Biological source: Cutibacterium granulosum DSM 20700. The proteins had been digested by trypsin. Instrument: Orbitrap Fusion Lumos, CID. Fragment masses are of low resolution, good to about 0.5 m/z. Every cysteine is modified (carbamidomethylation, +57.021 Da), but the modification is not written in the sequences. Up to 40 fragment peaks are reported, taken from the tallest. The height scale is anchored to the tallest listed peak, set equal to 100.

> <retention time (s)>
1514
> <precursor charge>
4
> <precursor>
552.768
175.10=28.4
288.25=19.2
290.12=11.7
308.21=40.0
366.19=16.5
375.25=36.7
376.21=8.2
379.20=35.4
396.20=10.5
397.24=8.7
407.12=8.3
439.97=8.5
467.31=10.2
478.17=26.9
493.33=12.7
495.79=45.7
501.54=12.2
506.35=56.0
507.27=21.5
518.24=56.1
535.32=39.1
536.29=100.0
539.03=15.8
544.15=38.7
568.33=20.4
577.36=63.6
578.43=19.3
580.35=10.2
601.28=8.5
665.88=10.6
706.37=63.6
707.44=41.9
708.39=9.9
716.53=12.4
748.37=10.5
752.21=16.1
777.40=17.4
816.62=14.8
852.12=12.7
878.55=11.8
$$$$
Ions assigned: y1+ +R (175.10), y2+ +I (288.25), y3+ +S (375.25), y4+ +M (506.35), y5+ +A (577.36), y6+ +E (706.37), y7+ +A (777.40), y8++ +T (439.97), b9++ (467.31), b13++ (665.88), b14++ +T (716.53), b14+++ (478.17), b15++ +A (752.21), b16++ +E (816.62), b17++ +A (852.12), b17+++ (568.33), y8+ or y17-NH3++ (878.55), y3+ 13C (376.21), y4+ 13C (507.27), y5+ 13C (578.43)
Matches:
1. HINAHATSTPQGDTAEAMSIR 90%
Formula: C90H146N30O33S
Intensity explained: 47%
Backbone bonds with an ion: 9 of 20
Neutral mass: 2207.043 Da
Order taken from the database: H1-T9, P10-D13